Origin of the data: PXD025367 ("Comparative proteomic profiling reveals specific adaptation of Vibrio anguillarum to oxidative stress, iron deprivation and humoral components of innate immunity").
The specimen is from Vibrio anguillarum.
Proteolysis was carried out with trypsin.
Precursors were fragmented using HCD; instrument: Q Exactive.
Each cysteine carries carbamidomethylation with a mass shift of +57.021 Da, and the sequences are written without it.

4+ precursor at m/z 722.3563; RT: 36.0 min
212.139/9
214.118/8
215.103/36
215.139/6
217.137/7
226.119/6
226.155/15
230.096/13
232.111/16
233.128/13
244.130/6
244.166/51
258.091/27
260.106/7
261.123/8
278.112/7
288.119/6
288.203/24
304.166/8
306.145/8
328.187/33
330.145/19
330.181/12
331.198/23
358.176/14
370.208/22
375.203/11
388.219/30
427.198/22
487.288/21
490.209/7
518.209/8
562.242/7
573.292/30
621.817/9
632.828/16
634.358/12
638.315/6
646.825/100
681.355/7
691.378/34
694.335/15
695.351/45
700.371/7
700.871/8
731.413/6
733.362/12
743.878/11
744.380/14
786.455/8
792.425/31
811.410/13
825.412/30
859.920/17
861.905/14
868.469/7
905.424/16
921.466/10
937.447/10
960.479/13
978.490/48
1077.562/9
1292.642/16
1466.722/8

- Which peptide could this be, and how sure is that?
  * KDNFLLHYNFPPYCVGETGFVGSPK - 99%

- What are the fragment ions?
  * 226.119 = b2-H2O
* 226.155 = y2-H2O
* 232.111 = int(CV-CO)
* 233.128 = int(PY-CO)
* 244.130 = b2
* 244.166 = y2
* 260.106 = int(CV)
* 261.123 = int(PY)
* 278.112 = int(YN)
* 288.119 = int(GET)
* 304.166 = int(GFV)
* 306.145 = int(TGF)
* 330.181 = a3
* 331.198 = y3
* 358.176 = b3
* 370.208 = y4-H2O
* 375.203 = int(NFL)
* 388.219 = y4
* 487.288 = y5
* 518.209 = int(PPYC)
* 562.242 = int(HYNF)
* 573.292 = b9^2
* 634.358 = y6
* 638.315 = b10-NH3^2
* 646.825 = b10^2
* 691.378 = y7
* 695.351 = b11^2
* 731.413 = b6
* 743.878 = b12^2
* 744.380 = b12^2 13C
* 792.425 = y8
* 825.412 = b13^2
* 868.469 = b7
* 905.424 = b14^2
* 921.466 = y9
* 960.479 = y10-H2O
* 978.490 = y10
* 1077.562 = y11
* 1292.642 = b10

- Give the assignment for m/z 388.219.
  The peak at m/z 388.219 is the ion y4, which here means the last 4 residues (GSPK), charge 1+.